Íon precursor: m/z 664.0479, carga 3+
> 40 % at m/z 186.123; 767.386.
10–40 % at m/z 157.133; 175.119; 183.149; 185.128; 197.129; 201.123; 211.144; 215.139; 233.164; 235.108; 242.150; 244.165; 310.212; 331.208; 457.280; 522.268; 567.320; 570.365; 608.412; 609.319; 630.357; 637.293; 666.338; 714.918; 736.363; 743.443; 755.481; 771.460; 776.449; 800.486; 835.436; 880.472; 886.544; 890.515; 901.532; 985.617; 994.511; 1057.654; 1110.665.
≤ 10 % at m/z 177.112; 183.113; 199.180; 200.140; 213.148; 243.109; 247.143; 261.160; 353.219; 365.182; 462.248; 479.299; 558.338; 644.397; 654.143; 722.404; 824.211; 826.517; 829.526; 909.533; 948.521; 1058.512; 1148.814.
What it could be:
1. [Carbamidomethyl]-KIPLVFLQNITGFMVGR - moderate
2. K[Carbamidomethyl]IPLVFLQNITGFMVGR - very low
Protein: Probable methylcrotonoyl-CoA carboxylase beta chain, mitochondrial (Mccc2, Q9V9A7)
Observed mass: 1989.122 Da
Fragment matches (top candidate): y1 +R at 175.119, y3 +VG at 331.208, y4 +M at 462.248, y5 +F at 609.319, y6 +G at 666.338, y7 +T at 767.386, y8 +I at 880.472, y9 +N at 994.511, b1 +[Carbamidomethyl]-K at 186.123, b5 at 608.412, b6 +F at 755.481, b9 +LQN at 1110.665, internal-PLV at 310.212, internal-PLVF at 457.280, internal-PLVFL at 570.365

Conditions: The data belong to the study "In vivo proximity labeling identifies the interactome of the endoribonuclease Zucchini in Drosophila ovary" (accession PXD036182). This sample is of Drosophila melanogaster origin. Recorded for this sample: material: ovary; genotype: transgenic Zucchini-TurboID; treatment: bait: Zucchini-TurboID; extract: streptavidin-enriched biotinylated peptides. The enzyme used for digestion was trypsin. MS instrument: Orbitrap Eclipse | fragmentation: HCD.